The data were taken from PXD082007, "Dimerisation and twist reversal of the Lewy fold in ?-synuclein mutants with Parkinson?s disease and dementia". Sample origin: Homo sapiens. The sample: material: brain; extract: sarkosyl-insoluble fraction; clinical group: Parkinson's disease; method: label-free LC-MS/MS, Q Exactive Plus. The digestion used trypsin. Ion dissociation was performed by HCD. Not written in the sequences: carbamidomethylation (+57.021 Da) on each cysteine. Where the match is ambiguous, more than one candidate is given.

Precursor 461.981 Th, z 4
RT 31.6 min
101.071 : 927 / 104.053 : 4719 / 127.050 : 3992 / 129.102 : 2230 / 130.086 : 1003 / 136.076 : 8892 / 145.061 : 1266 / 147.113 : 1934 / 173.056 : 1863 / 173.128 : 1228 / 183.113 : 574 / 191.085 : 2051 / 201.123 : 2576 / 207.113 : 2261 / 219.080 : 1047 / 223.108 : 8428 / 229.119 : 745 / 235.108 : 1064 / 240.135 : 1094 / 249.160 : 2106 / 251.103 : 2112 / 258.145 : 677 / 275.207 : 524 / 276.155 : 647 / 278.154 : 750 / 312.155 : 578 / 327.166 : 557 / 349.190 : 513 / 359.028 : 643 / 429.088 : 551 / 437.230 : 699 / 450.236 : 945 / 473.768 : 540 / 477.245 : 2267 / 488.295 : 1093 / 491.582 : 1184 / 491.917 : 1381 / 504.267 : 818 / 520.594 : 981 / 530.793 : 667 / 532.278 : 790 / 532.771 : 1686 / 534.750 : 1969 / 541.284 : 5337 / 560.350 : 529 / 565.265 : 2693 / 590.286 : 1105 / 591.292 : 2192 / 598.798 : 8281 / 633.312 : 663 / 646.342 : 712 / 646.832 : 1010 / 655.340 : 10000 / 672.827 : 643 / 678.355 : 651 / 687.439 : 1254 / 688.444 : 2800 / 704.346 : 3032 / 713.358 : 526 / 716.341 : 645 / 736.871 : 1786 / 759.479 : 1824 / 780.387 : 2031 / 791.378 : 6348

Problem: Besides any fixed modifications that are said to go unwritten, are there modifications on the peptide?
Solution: No, nothing to report.

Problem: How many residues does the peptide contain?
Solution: It contains 16 residues.

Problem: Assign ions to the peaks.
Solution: 147.113 is y1 +K, 488.295 is y4 +GQR, 541.284 is y9(2+), 598.798 is y10(2+) +D, 655.340 is y11(2+) +L, 437.230 is y11(3+), 736.871 is y12(2+) +Y, 491.582 is y12(3+), 780.387 is y13(2+) +S, 520.594 is y13(3+), 173.056 is b2 +GD, 129.102 is y1-H2O, 130.086 is y1-NH3, 532.278 is y9-H2O(2+), 532.771 is y9-NH3(2+), 590.286 is y10-NH3(2+), 646.832 is y11-NH3(2+), 145.061 is a2, 258.145 is a3, 173.128 is int. LS-CO, 183.113 is int. LS-H2O, 201.123 is int. LS, 223.108 is int. SY-CO, 229.119 is int. DL, 251.103 is int. SY, 101.071 is Q immonium, 136.076 is Y immonium, 491.917 is y12(3+) M+1

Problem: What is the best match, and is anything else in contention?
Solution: GDLSYLDQGHRDGQRK
Estimated confidence: 99%

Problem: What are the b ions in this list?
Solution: b2.